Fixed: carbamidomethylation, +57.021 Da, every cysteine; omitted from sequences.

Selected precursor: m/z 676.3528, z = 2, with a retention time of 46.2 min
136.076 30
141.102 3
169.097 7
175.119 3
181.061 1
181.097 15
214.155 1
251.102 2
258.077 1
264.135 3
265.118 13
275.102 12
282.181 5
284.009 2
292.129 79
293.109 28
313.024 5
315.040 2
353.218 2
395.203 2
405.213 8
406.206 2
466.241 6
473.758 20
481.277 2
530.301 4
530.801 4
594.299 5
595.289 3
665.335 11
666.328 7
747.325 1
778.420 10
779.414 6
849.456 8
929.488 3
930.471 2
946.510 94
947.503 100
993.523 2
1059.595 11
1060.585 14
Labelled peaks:
  946.510 y9
  292.129 b2
  136.076 imm Y
  473.758 y9^2+
  275.102 b2-17
  665.335 y6
  1059.595 y10
  778.420 y7
  405.213 b3
  849.456 y8
  169.097 internal-PA
  466.241 y4
  282.181 internal-IPA
  594.299 y5
  530.801 y10^2+ M+1
  530.301 y10^2+
  264.135 a2
  141.102 internal-PA-28
  175.119 y1
  929.488 y9-17
  395.203 y3
  353.218 internal-PALA
  481.277 internal-PALAQ
Plausible peptides:
* YQIPALAQAGYR selected as M+1: moderate
* YQ(deam)IPALAQAGYR: very low
Precursor neutral mass: 1350.691 Da (M+1 peak)

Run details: Material from Homo sapiens was analysed. The peptides result from digestion with trypsin. MS2 fragmentation method: HCD.